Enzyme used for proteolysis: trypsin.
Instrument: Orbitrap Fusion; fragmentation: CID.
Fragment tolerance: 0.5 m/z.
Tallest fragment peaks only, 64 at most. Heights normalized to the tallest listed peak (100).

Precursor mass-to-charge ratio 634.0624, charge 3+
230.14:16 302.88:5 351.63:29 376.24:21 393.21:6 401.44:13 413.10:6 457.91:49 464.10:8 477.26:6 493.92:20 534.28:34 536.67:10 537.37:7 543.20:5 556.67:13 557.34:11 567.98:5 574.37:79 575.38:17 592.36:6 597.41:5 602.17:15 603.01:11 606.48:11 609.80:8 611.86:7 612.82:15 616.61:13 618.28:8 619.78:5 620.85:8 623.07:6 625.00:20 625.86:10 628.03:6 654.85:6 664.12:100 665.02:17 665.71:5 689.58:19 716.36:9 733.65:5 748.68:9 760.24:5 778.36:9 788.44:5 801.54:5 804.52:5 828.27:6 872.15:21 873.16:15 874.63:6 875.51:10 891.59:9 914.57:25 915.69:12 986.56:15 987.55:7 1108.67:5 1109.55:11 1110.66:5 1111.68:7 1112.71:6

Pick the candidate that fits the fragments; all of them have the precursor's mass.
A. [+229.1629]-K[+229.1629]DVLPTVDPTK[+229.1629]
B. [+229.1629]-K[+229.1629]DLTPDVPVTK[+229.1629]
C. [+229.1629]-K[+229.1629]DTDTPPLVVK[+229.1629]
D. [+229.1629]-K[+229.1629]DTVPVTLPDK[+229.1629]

Chosen: A ([+229.1629]-K[+229.1629]DVLPTVDPTK[+229.1629]).

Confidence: confident
Peak assignments: b2(2+) (351.63); y1 (376.24); b3(2+) (401.44); b4(2+) (457.91); y2 (477.26); y7(2+) (493.92); b6(2+) (556.67); y3 (574.37); y3 13C (575.38); b7-18(2+) (597.41); b7(2+) (606.48); b8-18(2+) (654.85); b8(2+) (664.12); y5 (788.44); b3 (801.54); b4 (914.57); b4 13C (915.69); y7 (986.56); y7 13C (987.55); b6 (1112.71)